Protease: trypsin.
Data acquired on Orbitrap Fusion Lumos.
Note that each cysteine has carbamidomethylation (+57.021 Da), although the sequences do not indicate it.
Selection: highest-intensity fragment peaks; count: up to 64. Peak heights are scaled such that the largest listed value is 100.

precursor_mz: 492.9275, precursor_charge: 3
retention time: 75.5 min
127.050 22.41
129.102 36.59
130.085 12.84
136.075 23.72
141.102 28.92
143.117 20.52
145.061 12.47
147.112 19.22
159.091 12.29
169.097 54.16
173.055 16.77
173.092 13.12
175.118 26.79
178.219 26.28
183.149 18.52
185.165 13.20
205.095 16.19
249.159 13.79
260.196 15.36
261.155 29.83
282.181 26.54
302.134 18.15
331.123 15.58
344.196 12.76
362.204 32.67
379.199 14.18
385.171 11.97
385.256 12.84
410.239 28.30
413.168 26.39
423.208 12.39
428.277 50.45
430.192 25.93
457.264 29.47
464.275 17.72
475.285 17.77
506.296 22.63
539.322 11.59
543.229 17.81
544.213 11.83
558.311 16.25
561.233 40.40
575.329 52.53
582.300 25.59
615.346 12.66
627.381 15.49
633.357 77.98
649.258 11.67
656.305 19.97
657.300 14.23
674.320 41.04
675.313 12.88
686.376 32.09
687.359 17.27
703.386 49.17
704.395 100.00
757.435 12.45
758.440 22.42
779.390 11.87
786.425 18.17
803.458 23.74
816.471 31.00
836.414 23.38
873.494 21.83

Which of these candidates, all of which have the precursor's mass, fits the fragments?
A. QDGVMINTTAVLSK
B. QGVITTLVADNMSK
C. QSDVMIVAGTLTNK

Candidate C. Matches among the b and y ions: 1 for A, 1 for B and 11 for C.

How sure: high, 99%
Matched peaks: 147.112 = y(1) | 261.155 = y(2) | 362.204 = y(3) | 475.285 = y(4) | 633.357 = y(6) | 704.395 = y(7) | 803.458 = y(8) | 331.123 = b(3) | 430.192 = b(4) | 561.233 = b(5) | 674.320 = b(6) | 129.102 = y(1)-H2O | 130.085 = y(1)-NH3 | 344.196 = y(3)-H2O | 173.092 = y(3)-NH3++ | 615.346 = y(6)-H2O | 686.376 = y(7)-H2O | 687.359 = y(7)-NH3 | 786.425 = y(8)-NH3 | 413.168 = b(4)-NH3 | 543.229 = b(5)-H2O | 544.213 = b(5)-NH3 | 656.305 = b(6)-H2O | 302.134 = SDV internal